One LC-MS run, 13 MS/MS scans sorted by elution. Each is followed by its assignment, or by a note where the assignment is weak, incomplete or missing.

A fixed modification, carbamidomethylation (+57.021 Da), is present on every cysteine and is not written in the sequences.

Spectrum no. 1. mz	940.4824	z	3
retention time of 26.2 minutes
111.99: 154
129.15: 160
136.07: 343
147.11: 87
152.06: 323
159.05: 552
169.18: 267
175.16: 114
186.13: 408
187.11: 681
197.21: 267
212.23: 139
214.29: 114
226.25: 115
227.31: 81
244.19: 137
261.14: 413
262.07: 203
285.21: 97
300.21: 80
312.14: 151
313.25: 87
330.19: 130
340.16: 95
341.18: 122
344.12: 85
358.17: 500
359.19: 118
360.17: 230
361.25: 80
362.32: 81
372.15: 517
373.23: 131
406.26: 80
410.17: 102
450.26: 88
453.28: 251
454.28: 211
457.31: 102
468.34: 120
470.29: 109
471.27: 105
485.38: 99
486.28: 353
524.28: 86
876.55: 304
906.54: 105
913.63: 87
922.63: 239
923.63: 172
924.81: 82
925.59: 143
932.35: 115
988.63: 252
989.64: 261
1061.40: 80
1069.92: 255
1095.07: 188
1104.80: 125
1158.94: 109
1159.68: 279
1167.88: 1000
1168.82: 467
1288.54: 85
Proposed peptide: SVGQIPVYYSHLNTGRPYNADKPNK isolated at M+1, likely; alternatively SVGQIPVYYSHLNTGRPYN(deam)ADKPNK, long shot; alternatively SVGQIPVYYSHLN(deam)TGRPYNADKPNK, long shot
The extra dalton could be deamidation or an isotope peak.
Marked peaks, taking the likeliest candidate: y1-H2O 129.15 | immonium Y 136.07 | y1 147.11 | a2 159.05 | b2-H2O 169.18 | b2 187.11 | y2 261.14 | y3-H2O 340.16 | y3-NH3 or b7 2+ 341.18 | y3 358.17 | y3 13C 359.19 | b4 372.15 | b4 13C 373.23 | a5 457.31 | b5 485.38 | y4 486.28 | y16 2+ 906.54 | y18 2+ 1069.92 | y20 2+ 1167.88 | y22 2+ 1288.54

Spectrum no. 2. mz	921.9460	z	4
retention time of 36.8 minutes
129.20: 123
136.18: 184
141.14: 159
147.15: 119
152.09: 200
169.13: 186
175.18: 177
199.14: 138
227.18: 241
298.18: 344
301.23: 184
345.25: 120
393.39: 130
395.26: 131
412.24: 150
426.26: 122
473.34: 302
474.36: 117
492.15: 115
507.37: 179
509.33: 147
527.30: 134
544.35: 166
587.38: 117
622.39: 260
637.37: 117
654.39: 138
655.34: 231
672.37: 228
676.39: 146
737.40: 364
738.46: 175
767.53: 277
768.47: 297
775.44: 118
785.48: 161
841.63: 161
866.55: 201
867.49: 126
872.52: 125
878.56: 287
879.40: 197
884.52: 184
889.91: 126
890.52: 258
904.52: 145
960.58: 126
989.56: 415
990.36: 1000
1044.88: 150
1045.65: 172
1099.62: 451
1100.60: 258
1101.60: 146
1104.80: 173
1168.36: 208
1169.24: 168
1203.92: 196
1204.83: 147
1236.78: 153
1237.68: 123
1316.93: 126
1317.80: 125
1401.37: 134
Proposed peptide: QATGADQLVPAPEAGATQPAEFHCHPSNTINALNR isolated at M+1, long shot; alternatively QATGADQLVPAPEAGATQ(deam)PAEFHCHPSNTINALNR, long shot; alternatively QATGADQLVPAPEAGATQPAEFHCHPSN(deam)TINALNR, long shot
Marked peaks, taking the likeliest candidate: y1 175.18 | b3 301.23 | b5-NH3 412.24 | y4 473.34 | y4 13C 474.36 | b6-NH3 527.30 | b6 544.35 | y5 587.38 | b7-H2O 654.39 | b7-NH3 655.34 | b7 672.37 | y13 2+ or b8-H2O 767.53 | b8 785.48 | b9-H2O 866.55 | b9 884.52 | y17 2+ 989.56 | y10 1099.62 | y10 13C 1100.60 | y21 2+ 1168.36 | y22 2+ 1203.92 | y11 1236.78 | y11 13C 1237.68 | y24 2+ 1316.93

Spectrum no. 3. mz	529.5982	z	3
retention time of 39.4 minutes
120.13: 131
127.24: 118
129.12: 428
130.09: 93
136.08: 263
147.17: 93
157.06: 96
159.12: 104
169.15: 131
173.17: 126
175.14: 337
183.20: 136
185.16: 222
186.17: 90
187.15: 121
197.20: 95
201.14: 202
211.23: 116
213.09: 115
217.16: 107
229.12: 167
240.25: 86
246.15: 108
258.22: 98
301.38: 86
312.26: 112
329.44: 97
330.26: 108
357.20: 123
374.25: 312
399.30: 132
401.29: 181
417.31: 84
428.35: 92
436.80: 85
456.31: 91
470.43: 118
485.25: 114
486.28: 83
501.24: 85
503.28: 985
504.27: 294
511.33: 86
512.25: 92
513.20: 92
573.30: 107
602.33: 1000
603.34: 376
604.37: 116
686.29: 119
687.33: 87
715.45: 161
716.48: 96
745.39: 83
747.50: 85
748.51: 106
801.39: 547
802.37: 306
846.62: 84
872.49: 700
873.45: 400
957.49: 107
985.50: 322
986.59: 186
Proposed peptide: N(deam)GERDIDALVEQAR, near certain
Stretches of unproven order: N1-G2, E3-D5
Marked peaks: b2 173.17 | y1 175.14 | y2-NH3 229.12 | y2 246.15 | y3-NH3 357.20 | y3 374.25 | b7 2+ 401.29 | b8 2+ 436.80 | y4 503.28 | y4 13C 504.27 | b5 573.30 | y5 602.33 | y5 13C 603.34 | b6 686.29 | y6 715.45 | y6 13C 716.48 | b7 801.39 | b7 13C 802.37 | b8 872.49 | b8 13C 873.45 | b9 985.50 | b9 13C 986.59

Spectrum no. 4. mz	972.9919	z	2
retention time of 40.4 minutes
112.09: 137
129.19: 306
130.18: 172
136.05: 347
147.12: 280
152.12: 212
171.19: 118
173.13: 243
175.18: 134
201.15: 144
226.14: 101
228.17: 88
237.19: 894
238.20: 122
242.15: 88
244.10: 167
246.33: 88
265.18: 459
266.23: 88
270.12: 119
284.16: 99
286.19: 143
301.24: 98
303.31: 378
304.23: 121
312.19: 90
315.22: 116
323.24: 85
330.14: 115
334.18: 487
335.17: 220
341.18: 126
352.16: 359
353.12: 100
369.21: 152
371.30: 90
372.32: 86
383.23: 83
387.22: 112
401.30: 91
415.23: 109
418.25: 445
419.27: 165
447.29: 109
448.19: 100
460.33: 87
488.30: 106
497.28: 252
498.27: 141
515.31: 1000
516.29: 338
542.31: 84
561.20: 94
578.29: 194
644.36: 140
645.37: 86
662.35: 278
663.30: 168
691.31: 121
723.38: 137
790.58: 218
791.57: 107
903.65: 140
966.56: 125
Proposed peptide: TYSINEGNYIKFPN(deam)GVK, near certain
Stretches of unproven order: T1-Y2, I4-Y9
Marked peaks: y1-H2O 129.19 | immonium Y 136.05 | y1 147.12 | y2-H2O 228.17 | a2 237.19 | y2 246.33 | b2 265.18 | y3-NH3 286.19 | y3 303.31 | b3-H2O 334.18 | b3 352.16 | b3 13C 353.12 | y4 418.25 | y4 13C 419.27 | b4-H2O 447.29 | y5-H2O 497.28 | y5 515.31 | y5 13C 516.29 | b5-H2O 561.20 | y6-H2O 644.36 | y6 662.35 | b6-NH3 691.31 | y7 790.58 | y7 13C 791.57 | y8 903.65

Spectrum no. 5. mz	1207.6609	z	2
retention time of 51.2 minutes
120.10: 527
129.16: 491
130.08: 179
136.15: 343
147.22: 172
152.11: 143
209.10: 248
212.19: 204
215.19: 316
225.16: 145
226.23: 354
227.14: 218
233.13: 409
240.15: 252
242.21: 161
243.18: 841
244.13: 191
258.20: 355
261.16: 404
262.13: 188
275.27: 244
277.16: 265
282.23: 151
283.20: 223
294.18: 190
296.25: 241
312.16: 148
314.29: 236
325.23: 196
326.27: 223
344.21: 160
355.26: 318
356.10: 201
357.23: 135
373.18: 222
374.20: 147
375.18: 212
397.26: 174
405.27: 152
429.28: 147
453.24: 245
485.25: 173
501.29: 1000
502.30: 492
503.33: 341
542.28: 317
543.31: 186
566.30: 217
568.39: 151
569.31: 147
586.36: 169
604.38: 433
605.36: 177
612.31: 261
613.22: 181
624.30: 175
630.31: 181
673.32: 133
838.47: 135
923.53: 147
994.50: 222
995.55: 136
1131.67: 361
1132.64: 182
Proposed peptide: LFNKTPNIQIIHAGLECGLFK isolated at M+1, near certain
Stretches of unproven order: L1-F2, K4-T5, P6-I11, G14-E16, C17-L19
Marked peaks: immonium F 120.10 | y1-H2O 129.16 | y1 147.22 | a2 233.13 | b2-H2O 243.18 | b2 261.16 | y2-NH3 277.16 | y2 294.18 | b3 375.18 | b4-H2O 485.25 | y10 2+ 566.30 | b5-H2O 586.36 | b5 604.38 | b5 13C 605.36 | y5 624.30 | a6 673.32 | y8 923.53 | y9 994.50 | y9 13C 995.55 | y10 1131.67 | y10 13C 1132.64

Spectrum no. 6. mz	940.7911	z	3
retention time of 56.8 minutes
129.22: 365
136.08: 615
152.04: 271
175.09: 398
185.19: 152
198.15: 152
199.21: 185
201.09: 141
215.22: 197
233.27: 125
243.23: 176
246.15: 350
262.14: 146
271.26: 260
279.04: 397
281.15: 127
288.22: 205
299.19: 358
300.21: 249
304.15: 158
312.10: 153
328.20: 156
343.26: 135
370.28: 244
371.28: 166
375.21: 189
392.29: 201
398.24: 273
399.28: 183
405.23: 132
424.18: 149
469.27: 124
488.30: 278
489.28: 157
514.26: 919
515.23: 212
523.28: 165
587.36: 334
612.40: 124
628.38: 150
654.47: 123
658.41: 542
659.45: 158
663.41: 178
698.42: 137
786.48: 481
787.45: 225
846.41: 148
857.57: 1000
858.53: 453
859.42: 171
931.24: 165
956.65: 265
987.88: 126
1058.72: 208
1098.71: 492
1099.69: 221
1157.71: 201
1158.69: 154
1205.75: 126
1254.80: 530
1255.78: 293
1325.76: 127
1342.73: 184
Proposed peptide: ASYTM(ox)EFLKYDEAPSNVAQAVIEAR isolated at M+1, very likely; alternatively ASYTM(ox)EFLKYDEAPSN(deam)VAQAVIEAR, long shot
The extra dalton could be deamidation or an isotope peak.
Stretches of unproven order: A1-F7, K9-E12, P14-N16
Marked peaks, taking the likeliest candidate: immonium Y 136.08 | y1 175.09 | y2 246.15 | b3-H2O 304.15 | y3 375.21 | b4-H2O 405.23 | y4 488.30 | y5 587.36 | y13-H2O 2+ 654.47 | y6 658.41 | y6 13C 659.45 | y13 2+ 663.41 | y7 786.48 | y7 13C 787.45 | b7 846.41 | y8 857.57 | y8 13C 858.53 | y17 2+ 931.24 | y9 956.65 | y18 2+ 987.88 | y11 or b21-H2O 2+ 1157.71 | y12 1254.80 | y12 13C 1255.78 | y13 1325.76

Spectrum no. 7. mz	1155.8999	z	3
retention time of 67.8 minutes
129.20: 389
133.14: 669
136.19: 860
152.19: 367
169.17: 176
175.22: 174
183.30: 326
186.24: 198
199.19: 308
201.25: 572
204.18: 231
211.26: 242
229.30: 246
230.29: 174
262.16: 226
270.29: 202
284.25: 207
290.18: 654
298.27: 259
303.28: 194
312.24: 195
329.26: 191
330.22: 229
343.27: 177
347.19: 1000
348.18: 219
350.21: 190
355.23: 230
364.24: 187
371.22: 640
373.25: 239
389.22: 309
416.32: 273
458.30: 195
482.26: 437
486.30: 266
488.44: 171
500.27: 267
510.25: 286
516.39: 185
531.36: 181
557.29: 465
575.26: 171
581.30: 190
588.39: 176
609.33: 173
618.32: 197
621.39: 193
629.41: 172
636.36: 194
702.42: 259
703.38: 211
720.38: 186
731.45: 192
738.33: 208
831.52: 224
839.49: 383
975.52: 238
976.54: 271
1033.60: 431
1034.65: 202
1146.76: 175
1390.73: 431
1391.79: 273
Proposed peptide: EVCEGYVYN(deam)SIGIVTYLNPFIGHHNGDIVGK, likely; alternatively EVCEGYVYNSIGIVTYLN(deam)PFIGHHNGDIVGK, long shot
Same sequence; the site is what is uncertain.
Marked peaks, taking the likeliest candidate: y1-H2O 129.20 | immonium Y 136.19 | y3 2+ 152.19 | a2 201.25 | y2 204.18 | b2 229.30 | y3 303.28 | b3-H2O 371.22 | b3 389.22 | y4 416.32 | b4-H2O 500.27 | y5 531.36 | b5-H2O 557.29 | b5 575.26 | y6 588.39 | y7 702.42 | b6-H2O 720.38 | b6 738.33 | y8 839.49 | y9 976.54 | y10 1033.60 | y10 13C 1034.65 | y11 1146.76 | y13 1390.73 | y13 13C 1391.79

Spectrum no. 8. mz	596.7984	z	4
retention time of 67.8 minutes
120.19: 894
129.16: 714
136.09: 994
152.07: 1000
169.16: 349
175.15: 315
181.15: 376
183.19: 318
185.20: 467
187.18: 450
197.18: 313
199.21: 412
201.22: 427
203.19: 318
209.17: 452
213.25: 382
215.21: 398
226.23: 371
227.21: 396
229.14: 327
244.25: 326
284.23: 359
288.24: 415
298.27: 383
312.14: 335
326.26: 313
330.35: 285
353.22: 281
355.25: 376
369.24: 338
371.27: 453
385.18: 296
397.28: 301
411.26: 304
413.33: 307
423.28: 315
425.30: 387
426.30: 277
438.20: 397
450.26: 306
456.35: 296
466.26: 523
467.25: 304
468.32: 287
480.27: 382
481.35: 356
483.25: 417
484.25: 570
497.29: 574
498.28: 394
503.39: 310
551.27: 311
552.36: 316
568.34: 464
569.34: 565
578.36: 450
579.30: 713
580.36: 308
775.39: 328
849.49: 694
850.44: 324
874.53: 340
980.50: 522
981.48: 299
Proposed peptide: EPVDAFFDKVMVMVDDKELR isolated at M+1, near certain
Stretches of unproven order: E1-P2, D4-F6, F7-M13, D15-E18
Marked peaks: immonium F 120.19 | y1 175.15 | a2 199.21 | b2 227.21 | y2 288.24 | a3 298.27 | b3 326.26 | b6 2+ 330.35 | y6 775.39 | y7 874.53

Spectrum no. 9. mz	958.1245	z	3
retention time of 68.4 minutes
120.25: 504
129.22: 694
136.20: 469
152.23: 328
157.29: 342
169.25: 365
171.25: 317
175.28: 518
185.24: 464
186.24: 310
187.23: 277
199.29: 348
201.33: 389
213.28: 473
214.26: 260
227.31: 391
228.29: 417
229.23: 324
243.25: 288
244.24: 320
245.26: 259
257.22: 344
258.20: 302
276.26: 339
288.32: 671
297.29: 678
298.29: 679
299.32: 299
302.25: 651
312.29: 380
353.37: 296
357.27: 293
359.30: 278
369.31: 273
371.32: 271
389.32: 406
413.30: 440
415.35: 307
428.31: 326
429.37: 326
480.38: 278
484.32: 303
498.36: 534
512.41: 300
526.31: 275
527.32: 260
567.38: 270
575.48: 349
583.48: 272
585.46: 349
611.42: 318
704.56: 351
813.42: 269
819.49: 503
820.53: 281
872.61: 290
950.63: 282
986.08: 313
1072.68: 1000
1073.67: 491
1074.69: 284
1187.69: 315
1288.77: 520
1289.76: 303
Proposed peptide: unidentified

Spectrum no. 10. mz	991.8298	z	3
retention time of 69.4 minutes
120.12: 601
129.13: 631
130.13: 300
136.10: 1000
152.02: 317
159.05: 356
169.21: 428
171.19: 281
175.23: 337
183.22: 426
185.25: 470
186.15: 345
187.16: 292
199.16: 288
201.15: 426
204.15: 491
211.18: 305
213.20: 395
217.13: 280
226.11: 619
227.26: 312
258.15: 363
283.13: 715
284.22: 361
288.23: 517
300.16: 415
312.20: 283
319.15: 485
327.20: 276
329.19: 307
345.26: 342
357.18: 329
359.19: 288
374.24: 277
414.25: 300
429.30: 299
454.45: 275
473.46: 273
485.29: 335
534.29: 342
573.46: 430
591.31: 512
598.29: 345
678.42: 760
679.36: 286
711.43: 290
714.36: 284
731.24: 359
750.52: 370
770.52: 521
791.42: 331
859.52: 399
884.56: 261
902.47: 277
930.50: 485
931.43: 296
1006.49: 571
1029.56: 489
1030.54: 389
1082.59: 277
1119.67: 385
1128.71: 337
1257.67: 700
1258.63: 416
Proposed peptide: LADFFHQAVVEPQGMAILSQISGSQN(deam)GK, near certain
Stretches of unproven order: L1-A2, F4-A8, P12-G14, M15-I17, S19-Q20, S24-Q25, G27-K28
Marked peaks: immonium F 120.12 | y1-H2O 129.13 | b2 185.25 | y2 204.15 | b3 300.16 | y3 319.15 | b4-H2O or y4-H2O 429.30 | y5 534.29 | y6 591.31 | y7 678.42 | y7 13C 679.36 | b6-NH3 714.36 | b14 2+ 770.52 | y8 791.42 | y9-NH3 or a8 902.47 | b8 930.50 | b8 13C 931.43 | y10 1006.49 | b9 1029.56 | b9 13C 1030.54 | y11 1119.67 | b10 1128.71 | b11 1257.67 | b11 13C 1258.63

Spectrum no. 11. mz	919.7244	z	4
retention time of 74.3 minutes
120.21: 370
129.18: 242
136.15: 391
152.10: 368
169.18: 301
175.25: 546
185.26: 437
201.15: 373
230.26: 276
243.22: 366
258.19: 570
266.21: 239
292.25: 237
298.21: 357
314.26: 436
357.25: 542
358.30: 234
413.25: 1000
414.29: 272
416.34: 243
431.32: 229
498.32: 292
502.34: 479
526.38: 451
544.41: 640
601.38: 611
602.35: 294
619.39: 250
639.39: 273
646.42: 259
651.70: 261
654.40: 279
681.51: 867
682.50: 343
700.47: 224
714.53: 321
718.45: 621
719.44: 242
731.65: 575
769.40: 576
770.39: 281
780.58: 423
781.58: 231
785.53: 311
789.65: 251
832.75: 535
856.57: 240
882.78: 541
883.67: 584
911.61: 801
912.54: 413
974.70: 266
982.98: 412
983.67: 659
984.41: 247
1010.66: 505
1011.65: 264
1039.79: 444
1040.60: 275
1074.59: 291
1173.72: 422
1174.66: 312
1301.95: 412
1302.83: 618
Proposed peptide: NQLTTQQLIN(deam)GVAGTDFMLKGETDELAALVAQQR isolated at M+1, likely; alternatively N(deam)QLTTQQLINGVAGTDFMLKGETDELAALVAQQR isolated at M+1, long shot; alternatively NQLTTQQLINGVAGTDFMLKGETDELAALVAQQR isolated at M+2, long shot
The extra dalton could be deamidation or an isotope peak.
Marked peaks, taking the likeliest candidate: immonium F 120.21 | y1 175.25 | b2 243.22 | y3-H2O 413.25 | y3-H2O 13C 414.29 | y3 431.32 | y4 502.34 | y5 601.38 | y5 13C 602.35 | y6 714.53 | y7 785.53 | y8 856.57 | y18 2+ 1010.66

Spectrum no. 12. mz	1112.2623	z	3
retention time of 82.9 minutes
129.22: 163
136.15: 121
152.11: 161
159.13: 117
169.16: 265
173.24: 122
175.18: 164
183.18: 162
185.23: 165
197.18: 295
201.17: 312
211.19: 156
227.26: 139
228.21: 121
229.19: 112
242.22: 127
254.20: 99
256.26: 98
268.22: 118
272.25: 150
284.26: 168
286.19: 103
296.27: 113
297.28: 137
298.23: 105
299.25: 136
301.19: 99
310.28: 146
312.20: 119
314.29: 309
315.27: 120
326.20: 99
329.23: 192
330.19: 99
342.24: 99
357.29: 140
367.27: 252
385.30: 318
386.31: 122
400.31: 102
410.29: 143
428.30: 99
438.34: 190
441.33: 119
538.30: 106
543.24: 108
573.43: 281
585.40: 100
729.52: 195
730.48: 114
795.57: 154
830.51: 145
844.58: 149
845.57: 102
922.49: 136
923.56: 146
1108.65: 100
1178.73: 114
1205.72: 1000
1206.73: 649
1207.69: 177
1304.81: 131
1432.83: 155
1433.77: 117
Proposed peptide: VNN(deam)VDPAKLQESSPLPVLGAVPWSFDLIATR, likely; alternatively VN(deam)NVDPAKLQESSPLPVLGAVPWSFDLIATR, long shot
Same sequence; the site is what is uncertain.
Marked peaks, taking the likeliest candidate: immonium W 159.13 | y1 175.18 | b2-NH3 197.18 | a3 301.19 | b3-NH3 312.20 | b3 329.23 | a4 400.31 | b4-H2O 410.29 | b4 428.30 | b5 543.24 | y5 573.43 | y8 922.49 | y9 1108.65 | y10 1205.72 | y10 13C 1206.73 | y11 1304.81 | y13 1432.83 | y13 13C 1433.77

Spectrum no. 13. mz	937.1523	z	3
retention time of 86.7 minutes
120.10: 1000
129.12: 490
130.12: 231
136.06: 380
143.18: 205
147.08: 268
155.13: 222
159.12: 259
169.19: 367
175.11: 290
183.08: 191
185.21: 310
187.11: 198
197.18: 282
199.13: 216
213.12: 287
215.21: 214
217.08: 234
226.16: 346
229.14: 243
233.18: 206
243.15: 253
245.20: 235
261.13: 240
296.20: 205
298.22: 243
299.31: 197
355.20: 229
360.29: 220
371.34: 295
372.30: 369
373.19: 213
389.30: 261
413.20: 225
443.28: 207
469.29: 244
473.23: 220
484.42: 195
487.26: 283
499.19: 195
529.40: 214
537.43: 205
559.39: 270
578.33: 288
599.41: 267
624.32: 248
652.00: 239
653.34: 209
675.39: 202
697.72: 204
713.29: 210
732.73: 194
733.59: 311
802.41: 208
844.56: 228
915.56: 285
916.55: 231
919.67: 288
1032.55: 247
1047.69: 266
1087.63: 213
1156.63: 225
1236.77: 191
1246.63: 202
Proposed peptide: FPDPAANPYLCFAALLMAGLDGIKNK isolated at M+2, very likely
Stretches of unproven order: F1-P2, P4-A6, P8-C11, F12-M17, G19-D21, G22-I23
Marked peaks: immonium F 120.10 | y1-H2O 129.12 | immonium Y 136.06 | y1 147.08 | a2 217.08 | y2-H2O 243.15 | b2 245.20 | y2 261.13 | b3 360.29 | y3-NH3 372.30 | y3 389.30 | y5 559.39 | b6 599.41 | b7 713.29 | y8 844.56 | y9 915.56 | b11 1246.63

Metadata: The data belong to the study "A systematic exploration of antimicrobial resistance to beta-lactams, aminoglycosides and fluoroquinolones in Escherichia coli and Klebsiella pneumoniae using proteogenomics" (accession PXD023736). Origin (species): Escherichia coli. Recorded for this sample: material: cell pellet; medium: Mueller-Hinton II broth; time: overnight culture. The proteins had been digested by trypsin. Peptides were fragmented with HCD and the spectra were recorded on Orbitrap Fusion Lumos. The fragment scans are low resolution (about ±0.5 m/z).